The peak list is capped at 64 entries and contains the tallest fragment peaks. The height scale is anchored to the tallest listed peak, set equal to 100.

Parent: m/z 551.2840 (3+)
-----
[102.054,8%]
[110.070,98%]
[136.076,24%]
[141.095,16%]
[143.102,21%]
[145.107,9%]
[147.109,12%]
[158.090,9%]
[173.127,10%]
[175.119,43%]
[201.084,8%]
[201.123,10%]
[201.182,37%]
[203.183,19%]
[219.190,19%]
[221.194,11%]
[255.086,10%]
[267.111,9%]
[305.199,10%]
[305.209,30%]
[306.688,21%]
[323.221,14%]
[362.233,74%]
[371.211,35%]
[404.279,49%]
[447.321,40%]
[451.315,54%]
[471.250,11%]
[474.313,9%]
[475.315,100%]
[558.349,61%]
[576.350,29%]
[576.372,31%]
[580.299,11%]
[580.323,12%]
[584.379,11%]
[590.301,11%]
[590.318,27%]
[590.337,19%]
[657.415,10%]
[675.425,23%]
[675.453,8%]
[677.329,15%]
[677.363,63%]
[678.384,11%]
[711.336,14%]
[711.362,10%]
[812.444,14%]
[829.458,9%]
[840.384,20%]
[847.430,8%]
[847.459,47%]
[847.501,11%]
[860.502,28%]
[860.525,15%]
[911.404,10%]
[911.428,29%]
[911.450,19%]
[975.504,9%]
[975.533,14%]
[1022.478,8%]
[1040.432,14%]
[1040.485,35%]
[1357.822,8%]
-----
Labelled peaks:
ion	m/z
imm E	102.054
imm H	110.070
imm Y	136.076
y1-NH3	158.090
y1	175.119
intact tag	305.209
b3++	306.688
b1	362.233
b4++	371.211
a2	447.321
b6++	471.250
b2	475.315
y4	580.299
a3	584.379
y5	711.362
b5	812.444
y6	840.384
y7	911.428
y8-H2O	1022.478
y8	1040.485
Leading candidate: (+304.21)-GLHEAEMYIER (high, 99%)
Modified residues: an iTRAQ 8-plex tag on the N-terminus
Elemental formula: C65[13C]7H114N19[15N]O22S
Calculated mass: 1650.8342 Da
Error: -2.5 ppm
Matched intensity: 43%
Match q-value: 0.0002
Measured neutral mass: 1650.830 Da
Order not fixed by the main ion series: Y8-E10

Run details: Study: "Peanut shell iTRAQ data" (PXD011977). Species of origin: Arachis hypogaea. Recorded for this sample: run type: fraction series; material: shell; extract: high-pH reversed-phase peptide fraction; itraq channels: mixed treatment conditions. The peptides come from proteins digested with trypsin. Data were collected on TripleTOF 5600.